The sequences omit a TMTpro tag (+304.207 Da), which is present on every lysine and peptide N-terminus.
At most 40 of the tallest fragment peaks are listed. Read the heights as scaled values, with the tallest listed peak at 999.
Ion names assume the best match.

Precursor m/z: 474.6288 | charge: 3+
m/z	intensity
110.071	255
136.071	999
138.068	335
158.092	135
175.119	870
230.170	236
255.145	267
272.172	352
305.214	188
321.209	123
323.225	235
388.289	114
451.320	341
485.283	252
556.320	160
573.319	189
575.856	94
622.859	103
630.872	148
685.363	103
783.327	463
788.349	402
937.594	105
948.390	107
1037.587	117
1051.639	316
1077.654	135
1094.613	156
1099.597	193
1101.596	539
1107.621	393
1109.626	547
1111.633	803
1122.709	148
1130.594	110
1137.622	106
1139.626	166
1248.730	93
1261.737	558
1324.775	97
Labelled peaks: 158.092 (y1-NH3), 175.119 (y1), 255.145 (y2-NH3), 272.172 (y2), 305.214 (whole tag), 485.283 (y4), 575.856 (b5++), 685.363 (y6), 937.594 (b3), 1051.639 (b4)
Hits:
#1 KAENVPR | very strong, 98%
Modifications: only the fixed ones
Chemical formula: C50[13C]14H110N14[15N]4O17
Mass error: -0.1 ppm
Cleavages seen: 5 of 6
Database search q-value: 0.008
Source protein: Rho guanine nucleotide exchange factor 11 (Arhgef11, Q68FM7)
Location: 656-662
Species: Mus musculus
Observed mass: 1420.865 Da
Residues whose order the peaks leave open: A2-E3

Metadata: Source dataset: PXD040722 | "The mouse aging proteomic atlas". Taxonomy: Mus musculus. Conditions of this sample: strain: C57BL/6J; genotype: wild type; mixed in run: ages 6, 15, 24 and 30 months. The peptides come from proteins digested with trypsin. Spectra were acquired on Orbitrap Fusion Lumos.